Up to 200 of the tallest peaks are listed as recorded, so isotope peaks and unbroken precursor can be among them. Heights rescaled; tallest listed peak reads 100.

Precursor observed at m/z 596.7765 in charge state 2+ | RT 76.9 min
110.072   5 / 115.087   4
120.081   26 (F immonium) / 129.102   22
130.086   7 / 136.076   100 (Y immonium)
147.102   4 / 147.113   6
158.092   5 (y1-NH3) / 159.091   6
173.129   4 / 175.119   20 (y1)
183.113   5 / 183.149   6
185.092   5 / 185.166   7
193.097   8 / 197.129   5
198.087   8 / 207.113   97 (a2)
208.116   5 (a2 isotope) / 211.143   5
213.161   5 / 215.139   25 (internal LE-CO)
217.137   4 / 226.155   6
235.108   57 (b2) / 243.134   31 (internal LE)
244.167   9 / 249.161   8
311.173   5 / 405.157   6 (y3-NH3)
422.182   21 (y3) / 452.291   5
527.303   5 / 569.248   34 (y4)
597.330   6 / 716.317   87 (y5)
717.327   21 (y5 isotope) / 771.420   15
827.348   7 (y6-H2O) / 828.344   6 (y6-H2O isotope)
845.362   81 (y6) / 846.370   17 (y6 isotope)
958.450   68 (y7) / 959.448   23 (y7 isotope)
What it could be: {"AYLEFFC(cam)SR": 0.99}
Monoisotopic mass: 1191.5383 Da
Precursor error: +0.1 ppm
Share of listed intensity explained: 81%
From protein: Methylenetetrahydrofolate reductase (A0A3Q7GLC6)
Position in protein: 469-477
Neutral mass: 1191.538 Da

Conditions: The material is from Solanum lycopersicum. Recorded for this sample: strain: Micro-Tom; material: stamens from 10 mm floral buds. Enzyme used for proteolysis: trypsin. These spectra were measured on Q Exactive.